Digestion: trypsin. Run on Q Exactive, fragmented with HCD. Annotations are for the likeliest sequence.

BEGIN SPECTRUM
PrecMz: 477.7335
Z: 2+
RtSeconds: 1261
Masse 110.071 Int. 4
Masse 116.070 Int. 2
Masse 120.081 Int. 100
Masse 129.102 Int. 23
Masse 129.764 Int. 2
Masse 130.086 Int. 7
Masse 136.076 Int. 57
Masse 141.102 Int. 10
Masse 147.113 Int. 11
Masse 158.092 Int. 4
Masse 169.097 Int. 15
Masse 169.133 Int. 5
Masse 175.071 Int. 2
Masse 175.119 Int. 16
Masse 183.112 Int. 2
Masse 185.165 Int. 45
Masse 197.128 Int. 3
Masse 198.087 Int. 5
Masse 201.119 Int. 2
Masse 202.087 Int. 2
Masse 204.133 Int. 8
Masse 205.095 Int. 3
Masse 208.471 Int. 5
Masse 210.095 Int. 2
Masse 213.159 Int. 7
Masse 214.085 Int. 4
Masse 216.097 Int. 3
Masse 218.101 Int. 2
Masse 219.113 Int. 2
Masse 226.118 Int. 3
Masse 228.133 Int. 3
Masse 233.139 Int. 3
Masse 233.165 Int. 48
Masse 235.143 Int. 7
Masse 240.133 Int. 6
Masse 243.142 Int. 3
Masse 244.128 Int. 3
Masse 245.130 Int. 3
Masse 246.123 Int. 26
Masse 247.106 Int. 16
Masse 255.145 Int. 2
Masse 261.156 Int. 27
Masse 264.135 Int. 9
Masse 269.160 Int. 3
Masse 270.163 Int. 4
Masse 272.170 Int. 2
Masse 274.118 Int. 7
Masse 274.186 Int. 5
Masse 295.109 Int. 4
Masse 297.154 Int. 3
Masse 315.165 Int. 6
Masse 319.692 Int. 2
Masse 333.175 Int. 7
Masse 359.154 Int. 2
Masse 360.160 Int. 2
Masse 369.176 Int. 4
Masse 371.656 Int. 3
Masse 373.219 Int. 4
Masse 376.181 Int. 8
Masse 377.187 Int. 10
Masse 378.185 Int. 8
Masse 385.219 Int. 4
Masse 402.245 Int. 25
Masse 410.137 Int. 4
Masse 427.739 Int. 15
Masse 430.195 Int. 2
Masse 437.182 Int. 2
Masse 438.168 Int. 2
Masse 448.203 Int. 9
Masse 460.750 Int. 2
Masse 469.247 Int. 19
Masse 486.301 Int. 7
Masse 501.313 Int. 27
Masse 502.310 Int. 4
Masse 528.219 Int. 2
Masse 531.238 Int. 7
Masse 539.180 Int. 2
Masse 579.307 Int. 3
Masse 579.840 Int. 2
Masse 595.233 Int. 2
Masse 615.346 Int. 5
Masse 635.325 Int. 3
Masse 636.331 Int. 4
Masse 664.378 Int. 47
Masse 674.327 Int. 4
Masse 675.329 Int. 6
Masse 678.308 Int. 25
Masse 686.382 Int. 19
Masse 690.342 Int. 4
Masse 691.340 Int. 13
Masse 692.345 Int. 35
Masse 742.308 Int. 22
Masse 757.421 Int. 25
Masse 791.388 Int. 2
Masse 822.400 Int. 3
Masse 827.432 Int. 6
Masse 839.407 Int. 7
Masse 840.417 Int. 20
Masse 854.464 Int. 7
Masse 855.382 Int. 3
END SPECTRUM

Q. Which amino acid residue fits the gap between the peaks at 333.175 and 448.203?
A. The peaks are 115.028 apart, matching aspartate (D) with residue mass 115.027.

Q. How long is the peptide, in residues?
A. A total of 8 residues.

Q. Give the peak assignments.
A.
| m/z | ion |
|---|---|
| 147.113 | y1 |
| 204.133 | y2 |
| 333.175 | y3 |
| 448.203 | y4 |
| 595.233 | y5 |
| 742.308 | y6 |
| 371.656 | y6++ |
| 855.382 | y7 |
| 213.159 | b2 |
| 129.102 | y1-H2O |
| 130.086 | y1-NH3 |
| 315.165 | y3-H2O |
| 430.195 | y4-H2O |
| 531.238 | y5-CH4SO |
| 678.308 | y6-CH4SO |
| 791.388 | y7-CH4SO |
| 185.165 | a2 |
| 410.137 | int. FM(ox)D |
| 539.180 | int. FM(ox)DE |
| 120.081 | Imm-F |

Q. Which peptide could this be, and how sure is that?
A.
1) VIFM(ox)DEGK	confident

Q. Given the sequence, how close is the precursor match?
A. m/z (calc) = 477.7337; error = -0.4 ppm.

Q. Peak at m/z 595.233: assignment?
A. The ion at m/z 595.233 is y5, corresponding to the last 5 residues (MDEGK), charge 1+.

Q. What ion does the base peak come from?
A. At m/z 120.081 the ion is Imm-F, which denotes the immonium ion of phenylalanine.

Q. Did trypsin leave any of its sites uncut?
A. No missed cleavages.